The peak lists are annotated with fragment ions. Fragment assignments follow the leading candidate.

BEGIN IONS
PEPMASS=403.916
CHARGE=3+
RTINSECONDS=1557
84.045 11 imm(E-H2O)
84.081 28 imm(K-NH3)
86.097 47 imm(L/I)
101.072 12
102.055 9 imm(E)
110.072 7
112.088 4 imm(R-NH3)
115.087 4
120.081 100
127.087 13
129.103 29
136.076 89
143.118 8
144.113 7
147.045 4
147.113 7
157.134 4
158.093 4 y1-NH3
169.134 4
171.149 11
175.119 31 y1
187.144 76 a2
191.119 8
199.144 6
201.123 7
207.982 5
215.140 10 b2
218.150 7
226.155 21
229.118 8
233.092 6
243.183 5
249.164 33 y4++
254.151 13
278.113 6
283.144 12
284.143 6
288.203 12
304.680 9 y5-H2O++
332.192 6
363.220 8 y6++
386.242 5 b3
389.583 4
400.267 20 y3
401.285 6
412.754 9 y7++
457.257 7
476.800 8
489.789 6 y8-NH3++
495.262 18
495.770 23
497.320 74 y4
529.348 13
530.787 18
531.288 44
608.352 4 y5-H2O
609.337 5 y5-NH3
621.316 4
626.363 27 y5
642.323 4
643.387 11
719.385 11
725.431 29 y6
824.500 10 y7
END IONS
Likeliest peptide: TLK(carb)VVEPPKR (confidence 70%); (carb)-TLKVVEPPKR (confidence 20%)
Precursor neutral mass: 1208.726 Da

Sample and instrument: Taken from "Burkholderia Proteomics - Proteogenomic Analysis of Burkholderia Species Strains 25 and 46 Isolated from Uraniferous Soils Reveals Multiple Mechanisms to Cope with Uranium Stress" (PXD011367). The sample analysed here came from Burkholderia sp. H5.7(2011). Sample details: strain: SRS-46; genome: SAMN08567954; material: cells; treatment: untreated (no uranium); dose: 0 µM uranium; time: 1 day; medium: 4 M medium with 0.04% yeast extract. Cleaved with trypsin. Spectra were acquired on Q Exactive.